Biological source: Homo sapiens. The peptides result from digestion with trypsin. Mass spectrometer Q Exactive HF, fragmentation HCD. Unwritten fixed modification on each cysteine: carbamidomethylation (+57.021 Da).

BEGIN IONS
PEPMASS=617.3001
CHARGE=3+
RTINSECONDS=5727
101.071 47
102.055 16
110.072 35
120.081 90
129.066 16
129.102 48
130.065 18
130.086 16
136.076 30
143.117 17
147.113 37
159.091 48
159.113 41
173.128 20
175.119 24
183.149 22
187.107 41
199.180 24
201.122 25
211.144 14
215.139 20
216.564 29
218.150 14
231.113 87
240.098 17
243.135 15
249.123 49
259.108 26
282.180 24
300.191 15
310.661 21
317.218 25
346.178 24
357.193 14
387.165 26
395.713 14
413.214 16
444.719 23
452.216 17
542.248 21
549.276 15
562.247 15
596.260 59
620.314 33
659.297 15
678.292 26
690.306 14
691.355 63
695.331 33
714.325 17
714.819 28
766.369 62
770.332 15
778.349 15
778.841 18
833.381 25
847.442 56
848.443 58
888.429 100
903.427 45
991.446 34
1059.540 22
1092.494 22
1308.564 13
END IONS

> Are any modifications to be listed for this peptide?
Modifications to report: none.

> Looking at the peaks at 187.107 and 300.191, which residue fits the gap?
The gap equals 113.084 and corresponds to leucine or isoleucine (L/I), which has a residue mass of 113.084.

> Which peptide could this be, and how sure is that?
- VSLLEDTTSAYQEHEK: 0.99

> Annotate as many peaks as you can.
101.071 imm Q, 102.055 imm E, 110.072 imm H, 129.102 y1-H2O, 130.086 y1-NH3, 136.076 imm Y, 147.113 y1, 159.113 a2, 187.107 b2, 282.180 b3-H2O, 300.191 b3, 413.214 y3, 833.381 y6, 991.446 y8, 1092.494 y9, 1308.564 y11
Looks chimeric with: EFQQNNWHAVGCGFR (3+, m/z 617.28): 175.119 y1, 596.260 y5, 695.331 y6, 766.369 y7, 903.427 y8